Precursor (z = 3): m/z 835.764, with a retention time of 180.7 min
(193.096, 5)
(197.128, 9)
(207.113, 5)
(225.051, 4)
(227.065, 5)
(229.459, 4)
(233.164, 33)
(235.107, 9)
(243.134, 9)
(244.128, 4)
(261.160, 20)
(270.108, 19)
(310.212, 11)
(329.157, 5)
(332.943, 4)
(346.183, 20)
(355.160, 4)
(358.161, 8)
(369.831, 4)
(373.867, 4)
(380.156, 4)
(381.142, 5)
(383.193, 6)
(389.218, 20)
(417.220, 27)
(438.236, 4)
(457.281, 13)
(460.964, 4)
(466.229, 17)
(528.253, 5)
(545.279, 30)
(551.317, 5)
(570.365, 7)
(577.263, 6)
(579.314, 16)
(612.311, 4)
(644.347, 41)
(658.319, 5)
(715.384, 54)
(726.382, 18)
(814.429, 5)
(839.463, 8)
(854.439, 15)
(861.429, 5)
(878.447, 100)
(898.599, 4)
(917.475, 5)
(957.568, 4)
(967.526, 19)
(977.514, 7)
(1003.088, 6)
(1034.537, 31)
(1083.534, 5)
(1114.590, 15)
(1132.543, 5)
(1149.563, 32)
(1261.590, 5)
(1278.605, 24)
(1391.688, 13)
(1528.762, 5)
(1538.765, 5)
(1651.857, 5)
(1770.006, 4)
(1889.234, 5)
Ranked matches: {"FLQPGDPVLFIEDGVYAVQAGNR": "firm, 99%"}
PTMs: none | Elemental formula: C115H173N29O34 | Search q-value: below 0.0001 | Protein's organism: Chlorobaculum tepidum | Stretches of unproven order: F1-L2, P4-D6, P7-V8, G21-R23
Explained peaks: 197.13 [internal PV], 207.11 [internal YA-CO], 233.16 [a2+], 235.11 [internal YA], 243.13 [internal IE], 261.16 [b2+], 270.11 [internal PGD], 310.21 [internal PVL], 329.16 [y3-NH3+], 346.18 [y3+], 358.16 [internal IED], 389.22 [b3+], 417.22 [y4+], 457.28 [internal PVLF], 466.23 [internal PGDPV], 528.25 [y5-NH3+], 545.28 [y5+], 570.37 [internal PVLFI], 579.31 [internal PGDPVL], 644.35 [y6+], 658.32 [b6+], 715.38 [y7+], 854.44 [b8+], 878.45 [y8+], 967.53 [b9+], 977.51 [y9+], 1034.54 [y10+], 1114.59 [b10+], 1132.54 [y11-NH3+], 1149.56 [y11+], 1261.59 [y12-NH3+], 1278.61 [y12+], 1391.69 [y13+], 1528.76 [b14+], 1538.77 [y14+], 1651.86 [y15+]

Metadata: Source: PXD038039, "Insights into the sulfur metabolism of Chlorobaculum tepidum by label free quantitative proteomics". Taxon: Chlorobaculum tepidum TLS. Conditions of this sample: material: whole cell lysate; time: 40 hours post incubation. Proteins were subjected to digestion with trypsin. Precursors were fragmented using HCD.